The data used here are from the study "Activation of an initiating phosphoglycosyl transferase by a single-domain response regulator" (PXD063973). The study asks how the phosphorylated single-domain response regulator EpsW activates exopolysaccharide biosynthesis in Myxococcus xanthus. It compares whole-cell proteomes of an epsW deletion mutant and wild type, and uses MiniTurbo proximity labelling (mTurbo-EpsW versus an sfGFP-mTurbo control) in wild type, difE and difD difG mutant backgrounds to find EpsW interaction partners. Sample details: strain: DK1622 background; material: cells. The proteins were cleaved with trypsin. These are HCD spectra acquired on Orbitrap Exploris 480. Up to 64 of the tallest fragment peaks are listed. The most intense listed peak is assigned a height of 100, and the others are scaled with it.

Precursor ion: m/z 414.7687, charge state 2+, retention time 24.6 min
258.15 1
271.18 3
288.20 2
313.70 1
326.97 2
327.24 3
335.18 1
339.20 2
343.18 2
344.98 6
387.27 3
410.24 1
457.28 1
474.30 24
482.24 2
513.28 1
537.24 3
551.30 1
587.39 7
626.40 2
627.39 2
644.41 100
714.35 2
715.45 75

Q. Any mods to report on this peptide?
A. No modification to report.

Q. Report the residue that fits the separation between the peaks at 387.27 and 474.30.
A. Spacing 87.03 -> serine (S), residue mass 87.03.

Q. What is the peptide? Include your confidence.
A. IAGLSVLR
Match confidence: 99%
Not ruled out: none in contention

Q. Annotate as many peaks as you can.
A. y2 (288.20) | y3 (387.27) | y4 (474.30) | y5 (587.39) | y6 (644.41) | y7 (715.45) | y2-NH3 (271.18) | y4-NH3 (457.28) | y6-H2O (626.40) | y6-H2O 2+ (313.70) | int(GLS) (258.15)